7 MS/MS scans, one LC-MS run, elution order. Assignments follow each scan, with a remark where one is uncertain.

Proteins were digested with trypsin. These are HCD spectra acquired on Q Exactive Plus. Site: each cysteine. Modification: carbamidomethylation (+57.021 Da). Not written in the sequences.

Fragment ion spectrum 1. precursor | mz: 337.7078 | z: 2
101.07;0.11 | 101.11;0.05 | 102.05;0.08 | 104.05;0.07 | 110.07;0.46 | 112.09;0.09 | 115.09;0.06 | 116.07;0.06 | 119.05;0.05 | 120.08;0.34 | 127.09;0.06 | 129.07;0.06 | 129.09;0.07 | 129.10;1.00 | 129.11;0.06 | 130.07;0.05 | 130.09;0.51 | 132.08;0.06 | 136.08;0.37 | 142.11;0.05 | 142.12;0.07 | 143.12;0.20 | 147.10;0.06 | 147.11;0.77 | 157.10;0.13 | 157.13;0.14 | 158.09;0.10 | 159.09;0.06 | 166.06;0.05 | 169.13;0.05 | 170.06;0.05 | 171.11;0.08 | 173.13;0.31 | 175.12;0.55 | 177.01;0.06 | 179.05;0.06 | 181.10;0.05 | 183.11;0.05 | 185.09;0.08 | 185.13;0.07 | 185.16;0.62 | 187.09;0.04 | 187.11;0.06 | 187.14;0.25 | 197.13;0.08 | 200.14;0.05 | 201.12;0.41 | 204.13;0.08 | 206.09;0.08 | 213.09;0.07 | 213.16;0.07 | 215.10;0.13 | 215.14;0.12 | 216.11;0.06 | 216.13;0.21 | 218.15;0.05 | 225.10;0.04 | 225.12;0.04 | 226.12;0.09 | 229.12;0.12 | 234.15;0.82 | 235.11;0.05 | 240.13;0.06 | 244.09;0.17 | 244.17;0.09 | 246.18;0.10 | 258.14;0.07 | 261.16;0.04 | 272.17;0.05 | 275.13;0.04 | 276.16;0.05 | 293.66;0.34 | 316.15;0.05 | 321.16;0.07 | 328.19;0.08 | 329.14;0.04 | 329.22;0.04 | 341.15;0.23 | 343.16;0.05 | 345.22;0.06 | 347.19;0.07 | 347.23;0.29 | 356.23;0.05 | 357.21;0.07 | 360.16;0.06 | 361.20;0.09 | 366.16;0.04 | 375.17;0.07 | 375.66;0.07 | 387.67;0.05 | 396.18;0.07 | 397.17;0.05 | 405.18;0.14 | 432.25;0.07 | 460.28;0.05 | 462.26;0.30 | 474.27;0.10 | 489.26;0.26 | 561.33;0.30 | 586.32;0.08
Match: none found

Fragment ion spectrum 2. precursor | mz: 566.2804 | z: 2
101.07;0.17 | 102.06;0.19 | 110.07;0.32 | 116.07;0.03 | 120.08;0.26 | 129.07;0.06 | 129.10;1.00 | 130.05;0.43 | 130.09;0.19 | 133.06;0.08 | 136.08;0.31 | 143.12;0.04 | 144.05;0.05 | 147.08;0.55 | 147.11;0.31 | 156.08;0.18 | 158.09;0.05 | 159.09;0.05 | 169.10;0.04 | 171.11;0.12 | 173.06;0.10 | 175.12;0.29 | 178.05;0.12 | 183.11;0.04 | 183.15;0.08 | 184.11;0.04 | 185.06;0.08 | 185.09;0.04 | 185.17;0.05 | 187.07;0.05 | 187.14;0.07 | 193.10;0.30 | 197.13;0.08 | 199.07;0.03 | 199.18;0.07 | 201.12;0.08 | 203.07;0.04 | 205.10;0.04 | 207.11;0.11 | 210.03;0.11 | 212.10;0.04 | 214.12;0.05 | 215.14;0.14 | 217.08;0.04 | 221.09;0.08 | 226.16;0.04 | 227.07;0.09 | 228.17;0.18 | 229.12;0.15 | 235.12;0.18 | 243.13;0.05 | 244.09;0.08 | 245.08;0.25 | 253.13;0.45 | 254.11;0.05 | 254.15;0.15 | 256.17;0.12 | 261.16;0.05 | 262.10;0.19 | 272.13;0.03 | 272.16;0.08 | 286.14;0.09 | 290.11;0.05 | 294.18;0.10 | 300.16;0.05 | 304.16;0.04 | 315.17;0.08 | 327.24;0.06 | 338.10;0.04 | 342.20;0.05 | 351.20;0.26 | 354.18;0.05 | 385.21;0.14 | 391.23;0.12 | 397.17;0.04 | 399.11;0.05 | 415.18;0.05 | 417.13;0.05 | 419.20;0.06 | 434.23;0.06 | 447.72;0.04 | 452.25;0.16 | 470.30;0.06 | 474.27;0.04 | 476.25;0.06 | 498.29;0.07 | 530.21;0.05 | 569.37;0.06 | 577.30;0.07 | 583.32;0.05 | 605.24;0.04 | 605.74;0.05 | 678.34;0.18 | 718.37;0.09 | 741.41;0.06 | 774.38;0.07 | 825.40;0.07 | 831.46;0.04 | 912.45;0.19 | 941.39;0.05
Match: no peptide assigned

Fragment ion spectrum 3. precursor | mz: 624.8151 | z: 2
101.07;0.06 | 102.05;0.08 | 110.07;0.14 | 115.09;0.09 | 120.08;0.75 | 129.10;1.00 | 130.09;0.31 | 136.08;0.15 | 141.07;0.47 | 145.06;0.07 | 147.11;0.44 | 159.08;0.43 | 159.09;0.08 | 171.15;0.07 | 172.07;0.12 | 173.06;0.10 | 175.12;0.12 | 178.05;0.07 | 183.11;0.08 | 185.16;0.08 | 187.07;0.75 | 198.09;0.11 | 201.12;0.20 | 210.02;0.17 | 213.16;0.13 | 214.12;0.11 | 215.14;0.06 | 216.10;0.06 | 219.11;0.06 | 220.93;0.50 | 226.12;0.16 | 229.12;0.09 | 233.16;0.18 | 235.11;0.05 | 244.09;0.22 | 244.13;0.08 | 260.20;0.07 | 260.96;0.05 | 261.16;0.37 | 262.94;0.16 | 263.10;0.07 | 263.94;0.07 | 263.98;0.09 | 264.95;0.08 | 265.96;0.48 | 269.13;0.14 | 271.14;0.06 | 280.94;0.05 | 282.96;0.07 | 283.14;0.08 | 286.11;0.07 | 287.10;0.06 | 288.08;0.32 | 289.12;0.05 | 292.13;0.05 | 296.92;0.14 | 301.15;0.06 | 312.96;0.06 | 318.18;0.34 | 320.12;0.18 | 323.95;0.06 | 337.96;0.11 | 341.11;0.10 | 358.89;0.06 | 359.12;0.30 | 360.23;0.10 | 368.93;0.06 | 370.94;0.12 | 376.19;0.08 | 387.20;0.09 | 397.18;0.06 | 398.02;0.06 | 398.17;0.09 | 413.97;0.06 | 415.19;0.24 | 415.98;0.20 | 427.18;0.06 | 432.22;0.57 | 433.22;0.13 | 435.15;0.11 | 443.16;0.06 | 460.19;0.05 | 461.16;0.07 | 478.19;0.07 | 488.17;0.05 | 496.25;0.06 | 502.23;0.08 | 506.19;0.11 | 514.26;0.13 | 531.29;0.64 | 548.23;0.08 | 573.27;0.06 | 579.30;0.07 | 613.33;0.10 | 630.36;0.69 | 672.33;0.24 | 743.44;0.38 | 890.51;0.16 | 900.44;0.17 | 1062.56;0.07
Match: ADGDFLVVNGNK (99%)
Mods: none
Explained peaks:
imm F: 120.08
y1-H2O: 129.10
y1-NH3: 130.09
internal DG-CO: 145.06
y1: 147.11
a2: 159.08
internal NG: 172.07
internal DG: 173.06
internal LV-CO: 185.16
b2: 187.07
internal LV: 213.16
internal VN: 214.12
a3: 216.10
internal DF-CO: 235.11
b3: 244.09
y2-NH3: 244.13
y2: 261.16
internal DF: 263.10
internal VNG: 271.14
internal NGN: 286.11
internal DGD: 288.08
y3-NH3: 301.15
y3: 318.18
internal GDF: 320.12
b4-H2O: 341.11
b4: 359.12
internal FLV: 360.23
internal DFL: 376.19
y4-NH3: 415.19
y4: 432.22
internal DGDF: 435.15
a5: 478.19
b5-H2O: 488.17
b5: 506.19
y5-NH3: 514.26
y5: 531.29
y6-NH3: 613.33
y6: 630.36
y7: 743.44
y8: 890.51
y10: 1062.56

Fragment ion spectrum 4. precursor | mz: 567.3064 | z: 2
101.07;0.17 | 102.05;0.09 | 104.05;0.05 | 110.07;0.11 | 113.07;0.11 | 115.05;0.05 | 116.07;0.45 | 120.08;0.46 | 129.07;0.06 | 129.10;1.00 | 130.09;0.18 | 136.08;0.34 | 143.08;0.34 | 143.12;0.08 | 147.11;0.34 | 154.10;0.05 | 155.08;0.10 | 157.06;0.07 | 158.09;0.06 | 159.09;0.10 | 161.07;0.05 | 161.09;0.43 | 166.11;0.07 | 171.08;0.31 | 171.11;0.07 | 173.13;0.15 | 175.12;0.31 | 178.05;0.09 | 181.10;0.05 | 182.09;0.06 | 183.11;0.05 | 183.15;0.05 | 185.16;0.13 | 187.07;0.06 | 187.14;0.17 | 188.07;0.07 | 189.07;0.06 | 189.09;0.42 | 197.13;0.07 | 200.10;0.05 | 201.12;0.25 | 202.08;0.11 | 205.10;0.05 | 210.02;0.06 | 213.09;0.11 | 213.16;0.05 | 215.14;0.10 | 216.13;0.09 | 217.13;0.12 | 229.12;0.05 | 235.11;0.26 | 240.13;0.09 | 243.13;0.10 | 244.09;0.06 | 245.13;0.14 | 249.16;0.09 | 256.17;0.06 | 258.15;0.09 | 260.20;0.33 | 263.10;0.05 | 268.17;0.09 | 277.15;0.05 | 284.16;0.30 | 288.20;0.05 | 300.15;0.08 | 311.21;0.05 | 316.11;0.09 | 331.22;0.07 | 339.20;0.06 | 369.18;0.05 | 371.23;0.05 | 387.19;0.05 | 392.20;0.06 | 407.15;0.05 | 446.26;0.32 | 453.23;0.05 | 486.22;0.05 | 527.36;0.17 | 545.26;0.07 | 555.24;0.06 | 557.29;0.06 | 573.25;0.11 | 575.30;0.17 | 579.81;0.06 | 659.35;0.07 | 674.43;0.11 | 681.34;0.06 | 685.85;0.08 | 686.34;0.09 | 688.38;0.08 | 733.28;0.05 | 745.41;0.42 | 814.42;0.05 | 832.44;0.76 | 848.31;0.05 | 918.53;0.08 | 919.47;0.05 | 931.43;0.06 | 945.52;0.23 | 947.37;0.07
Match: TISENLTDLK (70%); or other (30%)
Explained peaks:
imm E: 102.05
y1-H2O: 129.10
y1-NH3: 130.09
y1: 147.11
a2: 187.14
b2-H2O: 197.13
b2: 215.14
y2: 260.20
b3-H2O: 284.16
b5: 545.26
y7-H2O: 814.42
y7: 832.44
y8: 919.47

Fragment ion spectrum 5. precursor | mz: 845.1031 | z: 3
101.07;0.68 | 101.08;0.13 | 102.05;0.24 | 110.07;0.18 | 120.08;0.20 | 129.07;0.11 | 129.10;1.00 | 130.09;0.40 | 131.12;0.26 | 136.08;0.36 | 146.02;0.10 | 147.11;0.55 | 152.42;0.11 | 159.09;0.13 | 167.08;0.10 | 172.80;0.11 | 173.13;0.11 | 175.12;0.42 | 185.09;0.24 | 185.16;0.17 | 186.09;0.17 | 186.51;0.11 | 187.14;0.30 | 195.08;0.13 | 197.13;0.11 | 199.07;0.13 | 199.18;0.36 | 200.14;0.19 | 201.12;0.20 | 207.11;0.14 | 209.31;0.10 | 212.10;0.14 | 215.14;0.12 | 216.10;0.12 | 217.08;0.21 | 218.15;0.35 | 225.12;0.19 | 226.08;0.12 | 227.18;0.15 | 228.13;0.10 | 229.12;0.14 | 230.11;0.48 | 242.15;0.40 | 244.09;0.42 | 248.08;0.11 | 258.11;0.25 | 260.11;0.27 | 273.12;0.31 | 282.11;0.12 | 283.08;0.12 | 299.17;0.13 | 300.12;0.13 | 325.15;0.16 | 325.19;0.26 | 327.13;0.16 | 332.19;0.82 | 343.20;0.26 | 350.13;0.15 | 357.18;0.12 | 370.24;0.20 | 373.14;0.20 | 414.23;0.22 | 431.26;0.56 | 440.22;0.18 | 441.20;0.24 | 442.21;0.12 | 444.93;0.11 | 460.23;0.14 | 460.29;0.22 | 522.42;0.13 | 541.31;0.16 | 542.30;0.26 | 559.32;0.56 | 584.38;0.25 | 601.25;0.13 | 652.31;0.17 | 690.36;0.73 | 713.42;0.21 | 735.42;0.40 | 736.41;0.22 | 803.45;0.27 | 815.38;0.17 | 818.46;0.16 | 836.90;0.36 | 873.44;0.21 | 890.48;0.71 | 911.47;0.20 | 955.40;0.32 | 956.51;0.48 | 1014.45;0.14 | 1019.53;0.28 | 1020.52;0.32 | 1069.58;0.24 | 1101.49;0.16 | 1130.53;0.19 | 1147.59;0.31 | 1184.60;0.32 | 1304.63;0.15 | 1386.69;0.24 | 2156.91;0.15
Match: KIQTIENELDTTQESLMQVNAK (99%)
Mods: none
Explained peaks:
imm Q: 101.07
imm E: 102.05
y1-H2O: 129.10
y1-NH3: 130.09
y1: 147.11
y2-H2O: 200.14
y2-NH3: 201.12
y2: 218.15
internal IQT-H2O: 325.19
y3: 332.19
internal IQT: 343.20
internal IEN: 357.18
b3: 370.24
internal ENE: 373.14
b7^2: 414.23
y4: 431.26
internal SLMQ: 460.23
y5-NH3: 542.30
y5: 559.32
b5: 584.38
y6: 690.36
b6: 713.42
y7: 803.45
y8-NH3: 873.44
y8: 890.48
b8: 956.51
y9: 1019.53
b9: 1069.58
y10-NH3: 1130.53
y10: 1147.59
b10: 1184.60
b12: 1386.69

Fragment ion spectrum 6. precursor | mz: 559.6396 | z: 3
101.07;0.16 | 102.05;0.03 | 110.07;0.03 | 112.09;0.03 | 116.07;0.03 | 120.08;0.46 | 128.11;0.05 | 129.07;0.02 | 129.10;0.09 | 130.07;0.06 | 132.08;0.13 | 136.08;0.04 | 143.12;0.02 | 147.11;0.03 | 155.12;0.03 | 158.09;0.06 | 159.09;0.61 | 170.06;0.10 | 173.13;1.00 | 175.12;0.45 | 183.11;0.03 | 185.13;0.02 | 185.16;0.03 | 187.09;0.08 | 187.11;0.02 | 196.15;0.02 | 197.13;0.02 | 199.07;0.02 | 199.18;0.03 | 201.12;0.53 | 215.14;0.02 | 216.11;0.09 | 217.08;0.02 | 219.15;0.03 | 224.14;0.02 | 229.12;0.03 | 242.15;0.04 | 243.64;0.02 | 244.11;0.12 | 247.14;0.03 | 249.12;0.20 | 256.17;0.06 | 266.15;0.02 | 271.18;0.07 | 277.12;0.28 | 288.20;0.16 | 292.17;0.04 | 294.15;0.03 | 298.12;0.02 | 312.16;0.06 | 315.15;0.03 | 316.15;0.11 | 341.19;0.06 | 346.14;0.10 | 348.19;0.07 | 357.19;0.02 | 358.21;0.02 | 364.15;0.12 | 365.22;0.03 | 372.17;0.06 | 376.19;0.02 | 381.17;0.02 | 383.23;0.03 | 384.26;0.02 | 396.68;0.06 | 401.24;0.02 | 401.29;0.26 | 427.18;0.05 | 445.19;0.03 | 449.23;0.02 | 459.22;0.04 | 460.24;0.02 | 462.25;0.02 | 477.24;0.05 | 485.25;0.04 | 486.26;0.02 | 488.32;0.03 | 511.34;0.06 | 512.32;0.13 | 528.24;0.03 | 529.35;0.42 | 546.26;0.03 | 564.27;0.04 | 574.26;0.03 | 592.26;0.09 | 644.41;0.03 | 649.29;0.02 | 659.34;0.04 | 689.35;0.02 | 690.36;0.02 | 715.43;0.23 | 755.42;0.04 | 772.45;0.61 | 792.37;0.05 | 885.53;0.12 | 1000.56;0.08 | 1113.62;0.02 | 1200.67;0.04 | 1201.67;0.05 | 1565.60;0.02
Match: TVFESLDIGWQLLR (99%)
Mods: none
Explained peaks:
imm Q: 101.07
imm E: 102.05
imm R-NH3: 112.09
imm F: 120.08
y1-NH3: 158.09
imm W: 159.09
a2: 173.13
y1: 175.12
b2-H2O: 183.11
internal ES-H2O: 199.07
b2: 201.12
internal GW-CO: 216.11
internal ES: 217.08
internal VF-CO: 219.15
internal LD: 229.12
internal QL: 242.15
internal GW: 244.11
internal VF: 247.14
internal FE-CO: 249.12
y2-NH3: 271.18
internal FE: 277.12
y2: 288.20
internal WQ: 315.15
internal SLD: 316.15
internal FES-H2O: 346.14
b3: 348.19
internal IGW: 357.19
y5^2: 358.21
internal FES: 364.15
internal GWQ: 372.17
internal VFE: 376.19
y3-NH3: 384.26
y3: 401.29
internal ESLD: 445.19
b4-H2O: 459.22
b4: 477.24
internal IGWQ: 485.25
y4-H2O: 511.34
y4-NH3: 512.32
y4: 529.35
b5-H2O: 546.26
b5: 564.27
b6-H2O: 659.34
y5: 715.43
y6-NH3: 755.42
y6: 772.45
b7: 792.37
y7: 885.53
y8: 1000.56
y10: 1200.67
y10 M+1: 1201.67

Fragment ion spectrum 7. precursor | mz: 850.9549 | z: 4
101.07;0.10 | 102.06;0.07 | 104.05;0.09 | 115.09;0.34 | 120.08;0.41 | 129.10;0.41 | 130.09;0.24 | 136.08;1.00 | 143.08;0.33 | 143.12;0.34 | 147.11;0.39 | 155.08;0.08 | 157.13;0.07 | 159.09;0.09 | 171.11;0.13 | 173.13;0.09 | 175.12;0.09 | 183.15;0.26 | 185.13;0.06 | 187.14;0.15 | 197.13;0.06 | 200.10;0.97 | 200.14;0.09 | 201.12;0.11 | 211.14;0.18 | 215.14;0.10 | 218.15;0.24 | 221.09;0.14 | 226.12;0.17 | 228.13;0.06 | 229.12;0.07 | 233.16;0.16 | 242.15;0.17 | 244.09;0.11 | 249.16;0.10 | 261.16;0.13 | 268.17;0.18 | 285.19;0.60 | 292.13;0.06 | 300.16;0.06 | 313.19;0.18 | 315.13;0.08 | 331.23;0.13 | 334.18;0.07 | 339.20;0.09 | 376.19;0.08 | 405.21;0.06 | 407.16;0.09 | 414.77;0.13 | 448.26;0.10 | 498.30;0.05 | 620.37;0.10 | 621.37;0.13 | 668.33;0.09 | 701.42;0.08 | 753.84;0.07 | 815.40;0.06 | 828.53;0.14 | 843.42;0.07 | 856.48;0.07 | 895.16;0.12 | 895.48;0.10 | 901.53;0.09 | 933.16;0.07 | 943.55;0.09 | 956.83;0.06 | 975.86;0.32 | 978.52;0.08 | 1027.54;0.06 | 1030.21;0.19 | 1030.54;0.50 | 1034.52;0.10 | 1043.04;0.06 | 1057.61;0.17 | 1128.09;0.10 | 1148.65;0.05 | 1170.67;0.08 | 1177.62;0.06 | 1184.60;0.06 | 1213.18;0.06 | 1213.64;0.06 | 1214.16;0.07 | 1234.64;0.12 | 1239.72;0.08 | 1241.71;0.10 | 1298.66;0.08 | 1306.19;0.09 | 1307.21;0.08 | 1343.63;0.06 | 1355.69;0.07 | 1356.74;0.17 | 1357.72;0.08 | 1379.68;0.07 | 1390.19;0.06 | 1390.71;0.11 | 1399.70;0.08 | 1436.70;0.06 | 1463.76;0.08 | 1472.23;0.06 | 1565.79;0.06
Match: unassigned